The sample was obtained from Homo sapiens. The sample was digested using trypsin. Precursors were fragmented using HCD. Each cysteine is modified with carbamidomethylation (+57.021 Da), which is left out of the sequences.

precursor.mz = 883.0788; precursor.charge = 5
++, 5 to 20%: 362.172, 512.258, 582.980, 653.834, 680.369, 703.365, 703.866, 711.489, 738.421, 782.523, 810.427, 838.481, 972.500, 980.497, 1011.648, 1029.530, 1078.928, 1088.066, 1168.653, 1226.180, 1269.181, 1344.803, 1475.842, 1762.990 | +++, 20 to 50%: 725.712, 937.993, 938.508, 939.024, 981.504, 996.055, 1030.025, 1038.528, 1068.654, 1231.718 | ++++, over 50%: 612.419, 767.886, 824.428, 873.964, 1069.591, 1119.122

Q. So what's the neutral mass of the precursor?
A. 4410.358 Da, found by subtracting 1.00728 from the m/z and multiplying the difference by 5.

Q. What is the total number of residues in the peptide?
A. 39 residues long.

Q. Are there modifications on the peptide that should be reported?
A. Negative.

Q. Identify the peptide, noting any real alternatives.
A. LSTQHLYHPTQVEIVQSNVVFDISSLMLYGTQAVPVRLK, near certain

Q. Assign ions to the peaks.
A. internal-VFD 362.17, b13³⁺ 512.26, b15³⁺ 582.98, y5 612.42, b11²⁺ 653.83, b6 680.37, b12²⁺ 703.37, b12²⁺ iso1 703.87, y6 711.49, b19³⁺ 725.71, y13²⁺ 738.42, b13²⁺ 767.89, y7 782.52, b14²⁺ 824.43, y15²⁺ 838.48, b15²⁺ 873.96, b16²⁺ 937.99, b17-H2O²⁺ 972.50, b8 980.50, b17²⁺ 981.50, y18²⁺ 996.06, b18-H2O²⁺ 1029.53, b18-NH3²⁺ 1030.03, b18²⁺ 1038.53, y10 1068.65, y19²⁺ 1069.59, b19²⁺ 1088.07, y20²⁺ 1119.12, y21²⁺ 1168.65, y11 1231.72, y23²⁺ 1269.18, y12 1344.80, y13 1475.84, y16 1762.99